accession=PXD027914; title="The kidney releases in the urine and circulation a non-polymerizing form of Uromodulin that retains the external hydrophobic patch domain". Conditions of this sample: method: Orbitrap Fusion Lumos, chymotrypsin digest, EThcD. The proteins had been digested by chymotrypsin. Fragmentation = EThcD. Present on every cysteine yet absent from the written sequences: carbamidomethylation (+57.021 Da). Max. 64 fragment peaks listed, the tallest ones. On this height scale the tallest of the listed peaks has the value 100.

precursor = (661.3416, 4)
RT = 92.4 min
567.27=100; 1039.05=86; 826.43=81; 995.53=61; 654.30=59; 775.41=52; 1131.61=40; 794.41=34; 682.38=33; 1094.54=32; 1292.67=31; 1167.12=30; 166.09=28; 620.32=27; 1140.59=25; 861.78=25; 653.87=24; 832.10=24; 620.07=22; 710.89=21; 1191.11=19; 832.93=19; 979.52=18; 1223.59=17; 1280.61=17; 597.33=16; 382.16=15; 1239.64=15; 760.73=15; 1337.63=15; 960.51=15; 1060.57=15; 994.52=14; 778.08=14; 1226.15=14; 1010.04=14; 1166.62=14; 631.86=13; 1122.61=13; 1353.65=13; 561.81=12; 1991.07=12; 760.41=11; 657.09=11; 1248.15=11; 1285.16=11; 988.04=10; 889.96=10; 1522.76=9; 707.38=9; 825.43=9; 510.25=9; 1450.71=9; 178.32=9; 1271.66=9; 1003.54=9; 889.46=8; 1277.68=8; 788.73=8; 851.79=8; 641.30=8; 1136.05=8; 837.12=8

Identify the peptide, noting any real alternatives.
GFCKGSVIQKALGGEDVRVTCTLF 99%

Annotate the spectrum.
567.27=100 c5; 1039.05=86 z19^2; 826.43=81 b23^3; 995.53=61 y8; 654.30=59 c6; 775.41=52 c15^2; 1131.61=40 z21^2; 794.41=34 c22^3; 682.38=33 c13^2; 1094.54=32 z9; 1292.67=31 ?; 1167.12=30 ?; 166.09=28 y1; 620.32=27 ?; 1140.59=25 c21^2; 861.78=25 ?; 653.87=24 c12^2; 832.10=24 c23^3; 620.07=22 ?; 710.89=21 c14^2; 1191.11=19 c22^2; 832.93=19 c16^2; 979.52=18 z8; 1223.59=17 z10; 1280.61=17 z11; 597.33=16 c11^2; 382.16=15 c3; 1239.64=15 ?; 760.73=15 c21^3; 1337.63=15 z12; 960.51=15 c18^2; 1060.57=15 c20^2; 994.52=14 c9; 778.08=14 ?; 1226.15=14 ?; 1010.04=14 c19^2; 1166.62=14 ?; 631.86=13 ?; 1122.61=13 c10; 1353.65=13 y12; 561.81=12 c10^2; 1991.07=12 z18+H; 760.41=11 ?; 657.09=11 parent-NH3^4; 1248.15=11 ?; 1285.16=11 z23^2; 988.04=10 ?; 889.96=10 z16^2 13C; 1522.76=9 z14+H; 707.38=9 c20^3; 825.43=9 z15^2; 510.25=9 c4; 1450.71=9 z13; 178.32=9 ?; 1271.66=9 ?; 1003.54=9 y18^2; 889.46=8 z16^2; 1277.68=8 ?; 788.73=8 b22^3; 851.79=8 ?; 641.30=8 y5; 1136.05=8 ?; 837.12=8 ?

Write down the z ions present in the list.
z8, z9, z10, z11, z12, z13, z15, z16, z19, z21 and z23.

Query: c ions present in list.
c3, c4, c5, c6, c9, c10, c11, c12, c13, c14, c15, c16, c18, c19, c20, c21, c22 and c23.

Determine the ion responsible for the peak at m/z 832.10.
m/z 832.10 corresponds to c23^3, i.e. the first 23 residues (GFCKGSVIQKALGGEDVRVTCTL), charge 3+.

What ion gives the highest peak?
mz=567.27; ion=c5; description=the first 5 residues (GFCKG), charge 1+